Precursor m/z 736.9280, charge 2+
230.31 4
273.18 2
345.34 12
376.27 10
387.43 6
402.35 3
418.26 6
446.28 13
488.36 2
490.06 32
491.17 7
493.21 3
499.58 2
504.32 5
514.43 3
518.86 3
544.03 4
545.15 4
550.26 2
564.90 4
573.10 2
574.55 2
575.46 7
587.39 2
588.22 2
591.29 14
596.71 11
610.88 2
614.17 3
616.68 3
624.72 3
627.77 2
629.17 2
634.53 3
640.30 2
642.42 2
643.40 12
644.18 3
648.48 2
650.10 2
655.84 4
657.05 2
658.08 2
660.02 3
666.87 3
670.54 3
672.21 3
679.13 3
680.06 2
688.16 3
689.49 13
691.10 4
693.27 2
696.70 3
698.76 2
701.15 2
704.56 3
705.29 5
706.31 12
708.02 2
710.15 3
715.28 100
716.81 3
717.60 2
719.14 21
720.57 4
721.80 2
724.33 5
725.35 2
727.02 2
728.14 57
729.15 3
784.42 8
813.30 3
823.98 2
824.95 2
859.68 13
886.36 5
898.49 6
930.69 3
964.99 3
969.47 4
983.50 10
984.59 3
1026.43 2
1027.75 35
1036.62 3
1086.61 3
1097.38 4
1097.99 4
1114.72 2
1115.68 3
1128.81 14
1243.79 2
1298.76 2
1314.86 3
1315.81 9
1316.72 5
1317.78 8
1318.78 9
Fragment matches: 345.34 = b1, 376.27 = y1, 418.26 = a2, 446.28 = b2, 504.32 = y2, 575.46 = y3, 689.49 = y4, 728.14 = prec-H2O^2+, 784.42 = b5, 859.68 = y5, 898.49 = b6, 930.69 = y6, 969.47 = b7, 1027.75 = y7, 1128.81 = y8
Possible peptides:
#1 (tmt)-DTPAK(ac)NAQK(tmt) [99%]
Modifications: a TMT 6/10/11-plex tag on the N-terminus, acetylation on K5 and a TMT 6/10/11-plex tag on K9 | Elemental formula: C58[13C]8H111N15[15N]2O20 | Mass error: +1.0 ppm | Explained intensity: 31% | Bond coverage: 8 of 8 | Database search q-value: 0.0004 | Protein's organism: Homo sapiens

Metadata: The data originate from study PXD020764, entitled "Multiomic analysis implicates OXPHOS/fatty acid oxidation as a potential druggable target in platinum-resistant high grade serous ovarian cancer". Sample: Homo sapiens. Conditions of this sample: material: cells; health: high grade serous ovarian cancer; extract: acetyl-lysine peptide enrichment (acetylome); multiplexed conditions: cell line pairs (platinum-sensitive and resistant), carboplatin 8 h, 24 h or vehicle, plus bridge channel. Enzyme used for proteolysis: trypsin. Note that the data were acquired on Orbitrap Fusion with CID fragmentation. Fragments were measured at unit resolution, so match them within 0.5 m/z.